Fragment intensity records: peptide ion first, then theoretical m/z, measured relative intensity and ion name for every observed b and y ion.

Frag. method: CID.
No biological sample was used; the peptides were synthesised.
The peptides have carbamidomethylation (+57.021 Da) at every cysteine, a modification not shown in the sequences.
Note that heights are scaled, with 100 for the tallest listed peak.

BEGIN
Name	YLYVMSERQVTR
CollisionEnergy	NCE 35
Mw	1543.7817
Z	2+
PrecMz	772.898
|m/z|RA|Ion|
|---|---|---|
|1370.677|94|b11|
|1269.630|47|b10|
|1268.642|12|y10|
|1170.561|32|b9|
|1105.578|9|y9|
|1042.503|47|b8|
|1006.510|24|y8|
|886.401|9|b7|
|875.469|15|y7|
|788.437|12|y6|
|757.359|18|b6|
|691.366|29|y11^2|
|685.842|9|b11^2|
|670.327|18|b5|
|659.395|100|y5|
|635.318|62|b10^2|
|585.784|9|b9^2|
|553.293|29|y9^2|
|539.286|26|b4|
|521.755|6|b8^2|
|503.294|71|y4|
|440.218|85|b3|
|438.238|12|y7^2|
|394.722|12|y6^2|
|375.235|18|y3|
|277.155|71|b2|
|276.167|12|y2|
END

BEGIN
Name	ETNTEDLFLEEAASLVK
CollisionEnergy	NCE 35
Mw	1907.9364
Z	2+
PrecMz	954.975
|m/z|RA|Ion|
|---|---|---|
|1762.838|12|b16|
|1678.853|3|y15|
|1663.770|2|b15|
|1564.810|7|y14|
|1550.686|4|b14|
|1463.654|32|b13|
|1392.617|6|b12|
|1334.720|54|y12|
|1321.579|7|b11|
|1219.693|31|y11|
|1192.537|9|b10|
|1106.609|100|y10|
|1063.494|16|b9|
|959.541|11|y9|
|890.454|2|y16^2|
|846.457|73|y8|
|839.930|6|y15^2|
|803.342|16|b7|
|782.909|2|y14^2|
|732.385|2|y13^2|
|717.414|42|y7|
|690.258|7|b6|
|610.350|6|y11^2|
|588.372|18|y6|
|575.231|7|b5|
|553.808|2|y10^2|
|517.334|17|y5|
|446.188|37|b4|
|359.265|7|y3|
END

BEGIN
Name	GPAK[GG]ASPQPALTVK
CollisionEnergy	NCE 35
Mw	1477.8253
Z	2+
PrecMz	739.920
|m/z|RA|Ion|
|---|---|---|
|1332.727|8|b13|
|1324.758|3|y12|
|1253.721|5|y11|
|1233.659|6|b12|
|1132.611|21|b11|
|1019.527|5|b10|
|1011.583|100|y10|
|948.490|1|b9|
|940.546|95|y9|
|853.514|77|y8|
|851.437|28|b8|
|756.461|2|y7|
|723.378|7|b7|
|711.409|12|y13^2|
|666.867|4|b13^2|
|662.883|14|y12^2|
|628.403|43|y6|
|627.364|44|y11^2|
|626.326|46|b6|
|617.333|3|b12^2|
|566.809|1|b11^2|
|539.294|45|b5|
|531.350|2|y5|
|510.267|1|b10^2|
|468.257|43|b4|
|460.313|5|y4|
|347.229|13|y3|
|246.181|2|y2|
|226.119|3|b3|
END

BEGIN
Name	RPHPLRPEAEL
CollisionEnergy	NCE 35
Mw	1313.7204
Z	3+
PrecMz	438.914
|m/z|RA|Ion|
|---|---|---|
|924.515|2|y8|
|714.378|2|y6|
|601.357|4|b5|
|592.320|100|b10^2|
|579.817|1|y10^2|
|558.277|2|y5|
|531.291|13|y9^2|
|527.799|18|b9^2|
|492.280|4|b8^2|
|462.761|21|y8^2|
|427.759|2|b7^2|
|391.220|15|b3|
|379.233|4|b6^2|
|357.693|1|y6^2|
|254.161|13|b2|
|132.102|4|y1|
END

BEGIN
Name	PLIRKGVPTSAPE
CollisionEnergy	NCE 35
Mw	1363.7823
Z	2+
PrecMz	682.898
|m/z|RA|Ion|
|---|---|---|
|1154.653|2|y11|
|1120.684|100|b11|
|1049.647|7|b10|
|1041.569|4|y10|
|962.615|7|b9|
|885.468|4|y9|
|861.567|4|b8|
|764.514|89|b7|
|757.373|1|y8|
|700.351|2|y7|
|665.446|22|b6|
|634.372|4|y12^2|
|609.372|11|b12^2|
|608.424|11|b5|
|601.283|45|y6|
|577.830|4|y11^2|
|560.846|89|b11^2|
|525.327|6|b10^2|
|521.288|2|y10^2|
|504.230|2|y5|
|481.811|3|b9^2|
|480.329|5|b4|
|431.287|1|b8^2|
|403.182|2|y4|
|382.761|1|b7^2|
|316.150|3|y3|
|245.113|45|y2|
|211.144|2|b2|
END

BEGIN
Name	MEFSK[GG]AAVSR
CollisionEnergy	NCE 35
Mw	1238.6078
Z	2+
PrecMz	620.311
|m/z|RA|Ion|
|---|---|---|
|1108.575|4|y9|
|1065.503|5|b9|
|979.532|53|y8|
|978.471|32|b8|
|879.403|21|b7|
|832.464|41|y7|
|808.366|14|b6|
|745.432|22|y6|
|737.329|19|b5|
|554.791|8|y9^2|
|503.294|59|y5|
|495.191|4|b4|
|490.270|100|y8^2|
|489.739|1|b8^2|
|432.257|36|y4|
|416.735|7|y7^2|
|408.159|13|b3|
|373.219|6|y6^2|
|361.219|29|y3|
|262.151|41|y2|
|261.090|23|b2|
END